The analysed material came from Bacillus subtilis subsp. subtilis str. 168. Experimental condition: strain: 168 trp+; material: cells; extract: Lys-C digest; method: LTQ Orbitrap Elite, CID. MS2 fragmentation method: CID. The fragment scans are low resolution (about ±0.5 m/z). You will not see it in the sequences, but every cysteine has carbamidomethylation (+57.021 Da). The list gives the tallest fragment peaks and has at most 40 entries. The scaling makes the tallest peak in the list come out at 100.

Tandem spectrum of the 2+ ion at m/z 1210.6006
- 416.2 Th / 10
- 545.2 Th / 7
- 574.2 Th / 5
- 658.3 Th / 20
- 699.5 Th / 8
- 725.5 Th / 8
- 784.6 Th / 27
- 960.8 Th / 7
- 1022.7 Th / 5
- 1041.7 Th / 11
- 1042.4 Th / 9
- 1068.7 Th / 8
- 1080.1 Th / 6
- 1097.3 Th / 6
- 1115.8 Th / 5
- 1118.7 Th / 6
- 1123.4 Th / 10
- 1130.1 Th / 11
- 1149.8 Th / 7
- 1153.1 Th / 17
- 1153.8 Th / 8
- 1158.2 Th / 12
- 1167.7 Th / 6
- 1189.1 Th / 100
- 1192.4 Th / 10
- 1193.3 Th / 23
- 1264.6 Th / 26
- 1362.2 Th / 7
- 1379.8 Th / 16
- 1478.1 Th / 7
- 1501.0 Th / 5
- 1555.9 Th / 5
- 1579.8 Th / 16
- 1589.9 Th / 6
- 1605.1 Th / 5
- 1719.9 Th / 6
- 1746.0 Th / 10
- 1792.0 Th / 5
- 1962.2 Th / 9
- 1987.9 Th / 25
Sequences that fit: {"(carb)-ALGTDQLVSIDTRSFDIEPGDK": 0.80}
Precursor neutral mass: 2419.187 Da
Peak identities: {"416.2": "y4", "545.2": "y5", "658.3": "y6", "1264.6": "y11", "1379.8": "y12", "1579.8": "y14", "1792.0": "y16", "960.8": "y17^2+", "1068.7": "y19^2+", "1097.3": "y20^2+", "1153.8": "y21^2+", "1041.7": "b10", "1080.1": "b20^2+", "725.5": "b7-17", "1746.0": "b16-17", "1987.9": "b18-17"}